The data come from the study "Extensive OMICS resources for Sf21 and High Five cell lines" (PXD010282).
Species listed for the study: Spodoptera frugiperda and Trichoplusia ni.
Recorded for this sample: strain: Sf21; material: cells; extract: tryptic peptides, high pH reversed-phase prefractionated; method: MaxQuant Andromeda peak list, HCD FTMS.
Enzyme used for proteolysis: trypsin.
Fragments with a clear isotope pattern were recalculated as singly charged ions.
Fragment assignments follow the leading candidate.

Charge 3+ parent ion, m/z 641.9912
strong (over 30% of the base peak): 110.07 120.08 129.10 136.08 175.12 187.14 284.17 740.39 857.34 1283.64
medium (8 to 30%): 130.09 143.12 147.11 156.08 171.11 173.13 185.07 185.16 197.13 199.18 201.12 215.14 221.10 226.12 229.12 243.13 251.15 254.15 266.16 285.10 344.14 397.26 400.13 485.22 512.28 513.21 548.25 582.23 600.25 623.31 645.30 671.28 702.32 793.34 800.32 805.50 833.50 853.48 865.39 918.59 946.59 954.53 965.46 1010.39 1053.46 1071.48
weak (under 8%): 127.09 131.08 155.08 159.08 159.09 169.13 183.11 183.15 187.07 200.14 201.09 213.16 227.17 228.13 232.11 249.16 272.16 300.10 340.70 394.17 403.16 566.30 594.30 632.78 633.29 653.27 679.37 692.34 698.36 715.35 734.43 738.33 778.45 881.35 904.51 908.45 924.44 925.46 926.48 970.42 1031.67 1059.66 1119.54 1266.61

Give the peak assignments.
147.11: y1 +K
284.17: y2 +H
397.26: y3 +I
512.28: y4 +D
740.39: y6 +VE
853.48: y7 +L
954.53: y8 +T
285.10: b2 +M[Oxidation]H
400.13: b3 +D
513.21: b4 +I
600.25: b5 +S
671.28: b6 +A
800.32: b7 +E
857.34: b8 +G
970.42: b9 +I
1071.48: b10 +T
1283.64: b12 +LV
129.10: y1-H2O
130.09: y1-NH3
266.16: y2-H2O
623.31: y5-H2O
221.10: b2-CH4SO
582.23: b5-H2O
653.27: b6-H2O
793.34: b8-CH4SO
1053.46: b10-H2O
485.22: a4
254.15: ISA-H2O internal
272.16: ISA internal
344.14: VED internal
110.07: imm H

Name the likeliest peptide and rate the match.
#1 M[Oxidation]HDISAEGITLVEDIHK [0.85]

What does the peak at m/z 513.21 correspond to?
Ion: b4. m/z: 513.21. Corresponds to the first 4 residues (MHDI), charge 1+.